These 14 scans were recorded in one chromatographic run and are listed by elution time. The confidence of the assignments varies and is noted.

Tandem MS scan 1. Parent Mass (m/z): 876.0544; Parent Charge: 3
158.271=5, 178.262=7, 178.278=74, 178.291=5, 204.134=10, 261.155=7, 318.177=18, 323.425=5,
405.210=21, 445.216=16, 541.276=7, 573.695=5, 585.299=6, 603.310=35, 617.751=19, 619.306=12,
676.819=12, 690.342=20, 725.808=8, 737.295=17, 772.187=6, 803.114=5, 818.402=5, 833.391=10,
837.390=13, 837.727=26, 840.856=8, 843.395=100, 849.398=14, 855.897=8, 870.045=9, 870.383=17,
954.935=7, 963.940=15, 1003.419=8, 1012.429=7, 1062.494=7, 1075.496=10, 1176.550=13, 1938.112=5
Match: RSSNPPARSQSS[Phospho]DTEQQSPTSGGGK, probability 45% or RSSNPPARSQS[Phospho]SDTEQQSPTSGGGK, probability 45%
Explained peaks, assuming the first:
- y2, 204.134
- y3, 261.155
- y4, 318.177
- y5, 405.210
- y7, 603.310
- y8, 690.342
- y9, 818.402
- y11, 1075.496
- y12, 1176.550
- b4, 445.216
- b10^2, 541.276
- b13^2, 725.808
- b15^2, 840.856
- b18^2, 1012.429
- y7-H2O, 585.299
- b12-H3PO4^2, 619.306
- b13-H3PO4^2, 676.819
- b16-H3PO4^2, 855.897
- b18-H2O^2, 1003.419
- b20-H3PO4^2, 1062.494
- precursor-H3PO4^3, 843.395
- precursor-H2O^3, 870.045
- precursor-NH3^3, 870.383

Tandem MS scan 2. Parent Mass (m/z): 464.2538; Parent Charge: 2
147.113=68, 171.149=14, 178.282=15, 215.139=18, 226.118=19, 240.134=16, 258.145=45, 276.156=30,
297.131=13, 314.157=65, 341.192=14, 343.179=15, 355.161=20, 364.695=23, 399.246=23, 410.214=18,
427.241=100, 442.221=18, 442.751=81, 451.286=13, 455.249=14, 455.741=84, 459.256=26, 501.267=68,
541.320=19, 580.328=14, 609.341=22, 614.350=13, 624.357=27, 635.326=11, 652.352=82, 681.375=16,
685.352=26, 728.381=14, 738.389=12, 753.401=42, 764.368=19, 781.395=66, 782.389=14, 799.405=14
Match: [Carbamyl]-NRIPQEK, probability 90%
Intensity explained: 67%; Bonds covered: 4 of 6
Explained peaks:
- y1, 147.113
- y2, 276.156
- y4, 501.267
- y5, 614.350
- b2, 314.157
- b3, 427.241
- b5, 652.352
- b6, 781.395
- y2-H2O, 258.145
- b2-NH3, 297.131
- b3-NH3, 410.214
- b5-NH3, 635.326
- b6-NH3, 764.368
- a3, 399.246
- a5, 624.357
- a6, 753.401
- precursor-H2O^2, 455.249
- precursor-NH3^2, 455.741
- internal PQ, 226.118
- internal PQE, 355.161

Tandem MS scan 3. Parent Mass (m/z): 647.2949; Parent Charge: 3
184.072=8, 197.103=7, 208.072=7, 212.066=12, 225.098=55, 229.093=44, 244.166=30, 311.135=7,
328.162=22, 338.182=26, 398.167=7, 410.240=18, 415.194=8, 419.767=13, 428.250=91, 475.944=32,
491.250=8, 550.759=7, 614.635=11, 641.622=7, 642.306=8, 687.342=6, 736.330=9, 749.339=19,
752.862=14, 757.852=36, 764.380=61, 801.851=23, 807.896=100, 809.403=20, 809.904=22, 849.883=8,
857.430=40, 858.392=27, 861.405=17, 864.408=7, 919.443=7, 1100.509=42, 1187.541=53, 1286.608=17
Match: SHLMSTVRS[Phospho]PTASESRN, probability 70% or SHLMS[Phospho]TVRSPTASESRN, probability 15%
Explained peaks, assuming the first:
- y8, 861.405
- y13^2, 736.330
- y14^2, 801.851
- y15^2, 858.392
- b2, 225.098
- b3, 338.182
- y13-H3PO4^2, 687.342
- y14-H3PO4^2, 752.862
- y15-H3PO4^2, 809.403
- y15-NH3^2, 849.883
- b9-H3PO4^2, 491.250
- a2, 197.103
- precursor-H3PO4^3, 614.635
- precursor-NH3^3, 641.622
- y15-H3PO4^2 iso1, 809.904

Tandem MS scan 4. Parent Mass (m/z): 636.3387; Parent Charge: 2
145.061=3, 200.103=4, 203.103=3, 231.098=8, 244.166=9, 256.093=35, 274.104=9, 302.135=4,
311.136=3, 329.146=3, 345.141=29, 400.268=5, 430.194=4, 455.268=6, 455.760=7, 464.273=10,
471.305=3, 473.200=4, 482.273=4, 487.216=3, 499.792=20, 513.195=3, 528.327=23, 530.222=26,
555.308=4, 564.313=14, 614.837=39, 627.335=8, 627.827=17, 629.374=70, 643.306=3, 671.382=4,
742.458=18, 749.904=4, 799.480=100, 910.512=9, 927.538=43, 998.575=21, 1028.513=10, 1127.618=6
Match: [Carbamyl]-TEAQGITGARPK, probability 90%
Intensity explained: 88%; Bonds covered: 10 of 11
Explained peaks:
- y2, 244.166
- y3, 400.268
- y4, 471.305
- y5, 528.327
- y6, 629.374
- y7, 742.458
- y8, 799.480
- y9, 927.538
- y9^2, 464.273
- y10, 998.575
- y10^2, 499.792
- y11, 1127.618
- y11^2, 564.313
- b1, 145.061
- b2, 274.104
- b3, 345.141
- b4, 473.200
- b5, 530.222
- b6, 643.306
- b10, 1028.513
- y9-NH3, 910.512
- y9-H2O^2, 455.268
- y9-NH3^2, 455.760
- y11-H2O^2, 555.308
- b2-H2O, 256.093
- b5-NH3, 513.195
- precursor-H2O^2, 627.335
- precursor-NH3^2, 627.827
- internal AQ, 200.103
- internal EAQ-H2O, 311.136
- internal EAQ, 329.146

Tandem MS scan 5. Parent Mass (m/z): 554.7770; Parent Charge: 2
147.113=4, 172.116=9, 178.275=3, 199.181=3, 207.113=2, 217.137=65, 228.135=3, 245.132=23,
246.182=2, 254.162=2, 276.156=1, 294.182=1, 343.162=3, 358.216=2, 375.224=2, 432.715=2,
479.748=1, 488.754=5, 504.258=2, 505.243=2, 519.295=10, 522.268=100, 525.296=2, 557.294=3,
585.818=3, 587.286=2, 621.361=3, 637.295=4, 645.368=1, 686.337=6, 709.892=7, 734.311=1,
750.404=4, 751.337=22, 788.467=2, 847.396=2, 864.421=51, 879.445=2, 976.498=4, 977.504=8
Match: MIINDPRYS, probability 99%
Intensity explained: 78%; Bonds covered: 5 of 8
Explained peaks:
- y4, 522.268
- y5, 637.295
- y6, 751.337
- y7, 864.421
- y7^2, 432.715
- y8, 977.504
- b2, 245.132
- b3, 358.216
- b5, 587.286
- y4-H2O, 504.258
- y4-NH3, 505.243
- y6-NH3, 734.311
- y7-NH3, 847.396
- a2, 217.137
- internal IN, 228.135
- internal PR, 254.162
- internal IND, 343.162

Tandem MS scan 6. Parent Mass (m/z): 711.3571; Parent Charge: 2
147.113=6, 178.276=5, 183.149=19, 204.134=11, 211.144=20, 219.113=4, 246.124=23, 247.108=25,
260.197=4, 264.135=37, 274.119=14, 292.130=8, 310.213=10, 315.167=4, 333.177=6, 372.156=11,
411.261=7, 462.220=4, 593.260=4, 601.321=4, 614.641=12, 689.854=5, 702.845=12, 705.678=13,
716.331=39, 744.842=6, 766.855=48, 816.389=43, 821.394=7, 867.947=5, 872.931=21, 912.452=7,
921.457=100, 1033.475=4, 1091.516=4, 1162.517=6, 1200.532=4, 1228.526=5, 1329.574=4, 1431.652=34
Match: unassigned

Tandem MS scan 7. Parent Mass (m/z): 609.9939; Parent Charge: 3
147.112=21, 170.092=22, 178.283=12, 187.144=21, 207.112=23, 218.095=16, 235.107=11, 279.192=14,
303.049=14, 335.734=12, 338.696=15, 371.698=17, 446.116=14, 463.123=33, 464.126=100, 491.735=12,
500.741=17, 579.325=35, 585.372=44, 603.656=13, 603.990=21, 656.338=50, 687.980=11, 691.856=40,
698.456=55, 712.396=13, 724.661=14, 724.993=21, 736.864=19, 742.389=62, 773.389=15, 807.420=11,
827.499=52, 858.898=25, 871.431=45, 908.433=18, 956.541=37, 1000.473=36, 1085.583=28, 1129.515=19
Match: TLRTLLEEEYFREK as its M+1 isotope, probability 99%
Intensity explained: 50%; Bonds covered: 7 of 13
Explained peaks:
- y1, 147.112
- y4, 579.325
- y5, 742.389
- y5^2, 371.698
- y6, 871.431
- y7, 1000.473
- y7^2, 500.741
- y8, 1129.515
- b5, 585.372
- b6, 698.456
- b7, 827.499
- b8, 956.541
- b9, 1085.583
- y7-H2O^2, 491.735
- a2, 187.144
- precursor-H2O^3, 603.656
- precursor-NH3^3, 603.990

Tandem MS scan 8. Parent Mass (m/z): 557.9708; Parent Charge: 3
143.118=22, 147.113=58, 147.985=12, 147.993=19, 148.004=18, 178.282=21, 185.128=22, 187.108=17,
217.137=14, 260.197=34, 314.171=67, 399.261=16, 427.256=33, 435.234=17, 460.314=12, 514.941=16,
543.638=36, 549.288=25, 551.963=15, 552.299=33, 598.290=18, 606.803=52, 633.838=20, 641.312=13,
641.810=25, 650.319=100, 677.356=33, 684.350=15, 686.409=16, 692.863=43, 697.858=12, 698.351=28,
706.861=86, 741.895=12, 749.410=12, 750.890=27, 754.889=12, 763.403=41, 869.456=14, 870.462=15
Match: not identified

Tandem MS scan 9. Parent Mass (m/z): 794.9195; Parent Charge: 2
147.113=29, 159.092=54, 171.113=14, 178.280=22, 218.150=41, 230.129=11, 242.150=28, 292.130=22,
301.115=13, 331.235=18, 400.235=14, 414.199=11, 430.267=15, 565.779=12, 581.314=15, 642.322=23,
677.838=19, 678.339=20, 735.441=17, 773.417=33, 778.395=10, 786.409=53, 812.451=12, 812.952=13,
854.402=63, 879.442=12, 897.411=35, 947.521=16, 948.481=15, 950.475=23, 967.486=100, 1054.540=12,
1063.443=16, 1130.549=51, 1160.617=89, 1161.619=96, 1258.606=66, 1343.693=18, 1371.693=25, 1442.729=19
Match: [Carbamyl]-LAREEPDIYQIAK, probability 40%
Explained peaks:
- y1, 147.113
- y2, 218.150
- y3, 331.235
- y6, 735.441
- y8, 947.521
- b5, 642.322
- b7, 854.402
- b8, 967.486
- b9, 1130.549
- b9^2, 565.779
- b10, 1258.606
- b11, 1371.693
- b12, 1442.729
- y11-H2O, 1343.693
- b11-NH3^2, 677.838
- precursor-NH3^2, 786.409
- internal QI, 242.150
- internal YQ, 292.130
- b11-NH3^2 iso1, 678.339

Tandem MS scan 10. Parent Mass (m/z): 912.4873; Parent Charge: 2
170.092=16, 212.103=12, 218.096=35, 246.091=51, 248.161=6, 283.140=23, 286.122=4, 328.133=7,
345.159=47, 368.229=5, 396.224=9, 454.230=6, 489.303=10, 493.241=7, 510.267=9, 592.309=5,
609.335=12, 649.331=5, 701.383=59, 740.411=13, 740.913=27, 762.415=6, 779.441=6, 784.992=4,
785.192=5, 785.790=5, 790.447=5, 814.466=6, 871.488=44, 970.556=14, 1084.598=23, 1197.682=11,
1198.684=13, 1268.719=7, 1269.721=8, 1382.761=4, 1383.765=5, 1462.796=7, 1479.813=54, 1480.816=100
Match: NMVPNALNVGLPDLQTK, probability 99%
Intensity explained: 71%; Bonds covered: 12 of 16
Explained peaks:
- y2, 248.161
- y4, 489.303
- y6, 701.383
- y7, 814.466
- y8, 871.488
- y9, 970.556
- y10, 1084.598
- y11, 1197.682
- y12, 1268.719
- y13, 1382.761
- y14, 1479.813
- y14^2, 740.411
- b2, 246.091
- b3, 345.159
- y14-NH3, 1462.796
- b3-NH3, 328.133
- a2, 218.096
- internal PN, 212.103
- internal PNA, 283.140
- internal PNAL, 396.224
- internal PDLQ, 454.230
- internal PNALN, 510.267
- internal PNALNV, 609.335
- y11 iso1, 1198.684
- y12 iso1, 1269.721
- y13 iso1, 1383.765

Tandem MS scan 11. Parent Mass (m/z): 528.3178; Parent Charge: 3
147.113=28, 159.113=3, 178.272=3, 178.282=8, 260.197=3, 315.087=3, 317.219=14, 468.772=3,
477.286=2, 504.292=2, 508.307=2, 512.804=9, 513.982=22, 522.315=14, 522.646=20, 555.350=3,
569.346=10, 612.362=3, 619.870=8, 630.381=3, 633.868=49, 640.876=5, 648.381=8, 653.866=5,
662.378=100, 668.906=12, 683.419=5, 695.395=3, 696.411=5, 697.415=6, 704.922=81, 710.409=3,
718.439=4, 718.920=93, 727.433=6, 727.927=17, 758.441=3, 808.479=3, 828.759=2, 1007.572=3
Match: [Carbamyl]-SVARRVLQALEGLK, probability 75%
Explained peaks:
- y1, 147.113
- y2, 260.197
- y3, 317.219
- y3^2, 159.113
- y6, 630.381
- y7, 758.441
- b8^2, 477.286
- b9^2, 512.804
- b10^2, 569.346
- b11^2, 633.868
- b12^2, 662.378
- b13^2, 718.920
- y12-NH3^2, 668.906
- y13-NH3^2, 718.439
- b6-NH3, 695.395
- b7-NH3, 808.479
- b8-NH3^2, 468.772
- b9-NH3, 1007.572
- b9-NH3^2, 504.292
- b12-NH3^2, 653.866
- b13-NH3^2, 710.409
- precursor-H2O^3, 522.315
- precursor-NH3^3, 522.646

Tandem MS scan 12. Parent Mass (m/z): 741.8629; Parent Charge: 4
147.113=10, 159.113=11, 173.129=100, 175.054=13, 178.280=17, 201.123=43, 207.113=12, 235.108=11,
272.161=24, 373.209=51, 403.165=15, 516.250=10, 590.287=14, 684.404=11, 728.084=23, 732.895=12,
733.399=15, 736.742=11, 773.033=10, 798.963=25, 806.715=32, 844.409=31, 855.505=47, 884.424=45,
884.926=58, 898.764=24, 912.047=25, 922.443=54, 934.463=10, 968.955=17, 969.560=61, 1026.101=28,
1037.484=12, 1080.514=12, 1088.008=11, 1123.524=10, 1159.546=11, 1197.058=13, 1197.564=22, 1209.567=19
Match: SVYWDYALVVPFSQVVC[Carbamidomethyl]IHC[Carbamidomethyl]HQQK as its M+1 isotope, probability 50%
Explained peaks:
- y1, 147.113
- y9, 1209.567
- y14^2, 884.424
- a2, 159.113
- y14^2 iso1, 884.926

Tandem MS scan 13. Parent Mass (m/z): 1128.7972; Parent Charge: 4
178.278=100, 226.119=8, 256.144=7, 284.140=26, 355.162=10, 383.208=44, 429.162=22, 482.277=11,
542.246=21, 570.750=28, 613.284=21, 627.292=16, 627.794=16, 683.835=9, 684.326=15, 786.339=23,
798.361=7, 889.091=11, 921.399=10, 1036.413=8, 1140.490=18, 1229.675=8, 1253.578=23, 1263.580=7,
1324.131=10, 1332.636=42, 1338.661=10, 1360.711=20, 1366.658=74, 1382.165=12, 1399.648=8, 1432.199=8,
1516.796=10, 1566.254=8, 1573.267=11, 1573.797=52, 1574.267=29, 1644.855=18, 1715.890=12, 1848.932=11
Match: DNDGRLDPQELLPWVVPNNQGIAQEEALHLIDEMDLNGDK as its M+1 isotope, probability 50%
Explained peaks:
- y8, 921.399
- y12, 1399.648
- y24^2, 1332.636
- y25^2, 1382.165
- y28^2, 1573.267
- b7, 786.339
- b10, 1140.490
- b10^2, 570.750
- b11, 1253.578
- b11^2, 627.292
- b12, 1366.658
- b12^2, 683.835
- y24-NH3^2, 1324.131
- a12, 1338.661
- internal PQE, 355.162
- internal PWV, 383.208
- internal PWVV, 482.277
- b11^2 iso1, 627.794

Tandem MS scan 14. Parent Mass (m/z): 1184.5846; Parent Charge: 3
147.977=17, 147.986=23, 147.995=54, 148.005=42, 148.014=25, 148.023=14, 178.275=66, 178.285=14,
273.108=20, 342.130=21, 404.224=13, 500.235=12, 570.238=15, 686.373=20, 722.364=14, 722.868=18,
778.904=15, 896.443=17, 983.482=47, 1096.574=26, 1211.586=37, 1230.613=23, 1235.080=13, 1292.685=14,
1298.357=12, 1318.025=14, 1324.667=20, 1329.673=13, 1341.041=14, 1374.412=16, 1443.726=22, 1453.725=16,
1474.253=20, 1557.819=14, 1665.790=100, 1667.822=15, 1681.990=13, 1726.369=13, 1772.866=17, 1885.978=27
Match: ILNDVQDRFEVNISELPDEIDISSYIEQTR as its M+1 isotope, probability 35%
Explained peaks:
- y3, 404.224
- y7, 896.443
- y8, 983.482
- y9, 1096.574
- y10, 1211.586
- y11, 1324.667
- y12, 1453.725
- y14, 1665.790
- b10, 1230.613
- b11, 1329.673
- b12, 1443.726
- b12^2, 722.364
- b13^2, 778.904
- b15, 1772.866
- b16, 1885.978
- internal PDE, 342.130
- internal PDEID, 570.238
- b12^2 iso1, 722.868

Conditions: The study covers Homo sapiens and Mus musculus. Sample conditions: genotype: JMJD5 catalytically dead mutant. Proteins were proteolysed with trypsin. Note that the data were acquired on Orbitrap Fusion Lumos with HCD fragmentation.